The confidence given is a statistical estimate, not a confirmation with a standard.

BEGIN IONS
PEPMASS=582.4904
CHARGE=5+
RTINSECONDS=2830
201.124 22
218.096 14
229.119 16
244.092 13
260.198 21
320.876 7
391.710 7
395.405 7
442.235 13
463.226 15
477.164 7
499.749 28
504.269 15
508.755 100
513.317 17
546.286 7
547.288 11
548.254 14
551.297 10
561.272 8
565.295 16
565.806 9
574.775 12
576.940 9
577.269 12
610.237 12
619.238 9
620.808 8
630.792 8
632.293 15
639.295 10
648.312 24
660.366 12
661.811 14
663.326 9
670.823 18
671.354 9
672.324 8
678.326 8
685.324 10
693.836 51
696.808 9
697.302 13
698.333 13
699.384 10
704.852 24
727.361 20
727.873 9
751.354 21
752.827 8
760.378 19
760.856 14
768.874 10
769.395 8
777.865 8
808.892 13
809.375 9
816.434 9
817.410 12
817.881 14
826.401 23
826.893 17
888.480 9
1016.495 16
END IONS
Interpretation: RKLDGETTDLQDQIAELQAQIDELK and a calcium ion in place of two protons (+37.947 Da), position not fixed by the fragments
Match confidence: 0.40
Competing matches: something unlisted (prob. 0.60)
Precursor neutral mass: 2907.416 Da
Labelled peaks:
508.755 b9++
499.749 b9-H2O++
648.312 y11++
704.852 y12++
826.401 y14++
201.124 internal LD-CO
260.198 y2+
760.378 y13-NH3++
513.317 b4+
1016.495 b9+
565.295 b10++
229.119 internal LD
504.269 y4+
817.881 y14-NH3++
442.235 b8-H2O++
698.333 b18+++
244.092 internal QD
639.295 y11-H2O++
768.874 y13++
699.384 b6+
816.434 y7+
620.808 b11-NH3++
678.326 b12-NH3++
391.710 b7-H2O++

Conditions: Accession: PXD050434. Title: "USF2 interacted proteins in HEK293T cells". Organism(s): Homo sapiens. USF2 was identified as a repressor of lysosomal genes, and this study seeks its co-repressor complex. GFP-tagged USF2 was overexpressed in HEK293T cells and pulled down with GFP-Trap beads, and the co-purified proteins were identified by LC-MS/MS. Digestion protease: trypsin. Note that the data were acquired on Orbitrap Exploris 240 with HCD fragmentation.